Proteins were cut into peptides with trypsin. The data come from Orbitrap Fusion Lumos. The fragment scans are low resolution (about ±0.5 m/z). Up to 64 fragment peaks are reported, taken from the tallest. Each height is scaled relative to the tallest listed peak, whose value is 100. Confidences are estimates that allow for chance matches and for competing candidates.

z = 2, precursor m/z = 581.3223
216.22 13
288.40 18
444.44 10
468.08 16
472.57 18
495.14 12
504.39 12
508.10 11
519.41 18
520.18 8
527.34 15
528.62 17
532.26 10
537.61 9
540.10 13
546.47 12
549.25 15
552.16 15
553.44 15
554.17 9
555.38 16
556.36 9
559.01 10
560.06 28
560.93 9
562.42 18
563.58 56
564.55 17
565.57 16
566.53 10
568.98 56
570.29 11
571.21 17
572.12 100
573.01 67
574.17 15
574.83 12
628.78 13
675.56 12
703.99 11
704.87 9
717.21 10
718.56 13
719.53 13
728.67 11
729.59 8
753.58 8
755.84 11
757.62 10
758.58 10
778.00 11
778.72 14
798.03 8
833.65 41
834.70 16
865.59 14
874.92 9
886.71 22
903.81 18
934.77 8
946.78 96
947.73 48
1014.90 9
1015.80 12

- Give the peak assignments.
  y4 at 504.39; y6 +TL at 718.56; y7 +D at 833.65; y8 +L at 946.78; b2 +SK at 216.22; b4 +LD at 444.44; b7 +TLV at 757.62; b8 +E at 886.71; b9 +E at 1015.80; precursor-H2O++ at 572.12; y7 isotope at 834.70; y8 isotope at 947.73

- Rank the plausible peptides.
  SKLDTLVEEK
Reliability: 99%

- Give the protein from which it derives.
  WEB family protein (SELMODRAFT_406289, D8R1W3), residues 247 to 256; the same sequence is also encoded elsewhere (other genes: 1).

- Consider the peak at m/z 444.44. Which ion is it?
  The signal at m/z 444.44 corresponds to b4, namely the first 4 residues (SKLD), charge 1+.

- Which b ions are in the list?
  b2, b4, b7, b8 and b9.

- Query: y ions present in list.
  y4, y6, y7 and y8.